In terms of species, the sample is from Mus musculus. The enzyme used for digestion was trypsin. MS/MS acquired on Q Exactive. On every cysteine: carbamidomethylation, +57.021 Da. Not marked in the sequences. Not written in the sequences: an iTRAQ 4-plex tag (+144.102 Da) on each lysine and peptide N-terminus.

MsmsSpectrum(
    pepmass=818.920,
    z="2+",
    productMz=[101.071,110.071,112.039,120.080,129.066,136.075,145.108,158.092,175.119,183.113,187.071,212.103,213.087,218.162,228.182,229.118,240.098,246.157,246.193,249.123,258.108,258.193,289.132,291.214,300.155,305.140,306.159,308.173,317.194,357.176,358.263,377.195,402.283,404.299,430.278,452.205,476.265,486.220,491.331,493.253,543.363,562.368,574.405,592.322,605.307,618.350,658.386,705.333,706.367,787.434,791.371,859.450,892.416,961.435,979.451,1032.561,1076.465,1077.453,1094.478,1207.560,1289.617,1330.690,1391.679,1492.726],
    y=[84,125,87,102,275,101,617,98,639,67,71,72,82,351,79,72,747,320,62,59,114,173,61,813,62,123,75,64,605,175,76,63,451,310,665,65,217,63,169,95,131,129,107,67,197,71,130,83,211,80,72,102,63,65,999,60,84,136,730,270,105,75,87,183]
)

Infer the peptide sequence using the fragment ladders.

For precursor m/z 818.920 and charge 2+: neutral mass 1635.825 Da.

y ions read from the C-terminal end; the starting point is water plus a proton (19.018):
y1 175.119: +156.101 = R
y2 306.159: +131.040 = M
y3 377.195: +71.036 = A
y4 476.265: +99.070 = V
y5 605.307: +129.042 = E
y 791.371: +186.064 = maybe W, or A + D, or E + G; order not shown
y 892.416: +101.045 = T
y 979.451: +87.035 = S
y 1094.478: +115.027 = maybe D
y 1207.560: +113.082 = L/I
y 1391.679: +184.119 = maybe A + L/I; order not shown
Spacing between the final y ion and MH+: 245.15 = T with the terminal +144.10

b ions in order from the N-terminus, measured from a proton (1.007):
b1 246.157: +245.150 = T with the terminal +144.10
b2 317.194: +71.037 = A
b3 430.278: +113.084 = L/I
b4 543.363: +113.085 = L/I
b5 658.386: +115.023 = maybe D

Together the steps give TALL<115.023>ST<186.064>EVAMR, with each open stretch written as its mass. L is written for L/I.

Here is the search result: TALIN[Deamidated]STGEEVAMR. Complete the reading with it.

The gap of 115.023 is N[Deamidated], calculated 115.027.
The gap of 186.064 is GE, calculated 186.064.
Calculated mass 1635.826 Da; observed 1635.825 Da.

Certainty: 99%
Fragment assignments: y_1 175.119, y_2 306.159, y_3 377.195, y_4 476.265, y_5 605.307, y_7 791.371, y_8 892.416, y_9 979.451, y_10 1094.478, y_11 1207.560, y_13 1391.679, b_1 246.157, b_2 317.194, b_3 430.278, b_4 543.363, b_5 658.386, y_1-NH3 158.092, y_2-NH3 289.132, y_9-H2O 961.435, y_10-H2O 1076.465, y_10-NH3 1077.453, a_1 218.162, a_3 402.283, int(GE) 187.071, int(IN[Deamidated]) 229.118, int(EVA) 300.155, cleaved tag 145.108